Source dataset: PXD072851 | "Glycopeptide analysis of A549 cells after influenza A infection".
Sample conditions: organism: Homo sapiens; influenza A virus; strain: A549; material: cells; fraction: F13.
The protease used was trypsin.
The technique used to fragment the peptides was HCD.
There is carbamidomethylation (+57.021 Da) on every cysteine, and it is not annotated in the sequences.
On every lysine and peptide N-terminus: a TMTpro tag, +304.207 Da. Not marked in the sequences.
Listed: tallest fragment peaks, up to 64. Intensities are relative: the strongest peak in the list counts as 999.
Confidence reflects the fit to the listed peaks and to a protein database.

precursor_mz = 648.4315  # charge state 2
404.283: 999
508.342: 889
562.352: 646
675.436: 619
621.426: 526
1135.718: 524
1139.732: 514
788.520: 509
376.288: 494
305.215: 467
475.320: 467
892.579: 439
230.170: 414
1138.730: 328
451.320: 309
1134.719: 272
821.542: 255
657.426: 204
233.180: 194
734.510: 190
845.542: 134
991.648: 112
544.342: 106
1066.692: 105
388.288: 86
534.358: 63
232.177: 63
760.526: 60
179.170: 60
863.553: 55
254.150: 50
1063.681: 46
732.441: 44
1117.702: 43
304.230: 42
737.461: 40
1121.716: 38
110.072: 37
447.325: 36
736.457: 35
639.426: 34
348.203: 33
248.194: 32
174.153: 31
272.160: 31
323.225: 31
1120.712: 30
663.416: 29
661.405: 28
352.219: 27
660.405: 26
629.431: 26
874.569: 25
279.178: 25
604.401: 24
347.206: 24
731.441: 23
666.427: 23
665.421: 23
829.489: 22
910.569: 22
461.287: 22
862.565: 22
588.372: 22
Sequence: VASLLGK 99%
Modified residues: only the fixed ones
Chemical formula: C47[13C]14H108N10[15N]4O15
Precursor error: +1.1 ppm
Bonds covered: 6 of 6
Protein match: Ankycorbin (RAI14, Q9P0K7)
Location: 35-41
Neutral mass: 1294.848 Da
Fragment assignments: 404.28 b1, 508.34 y2, 562.35 b3, 675.44 b4, 621.43 y3, 788.52 b5, 376.29 a1, 305.22 intact tag, 475.32 b2, 892.58 y6, 451.32 y1, 821.54 y5, 657.43 b4-H2O, 734.51 y4, 845.54 b6, 544.34 b3-H2O, 534.36 a3, 760.53 a5, 254.15 internal ASL-H2O, 447.33 a2, 639.43 prec-H2O^2, 272.16 internal ASL, 874.57 y6-H2O, 604.40 y3-NH3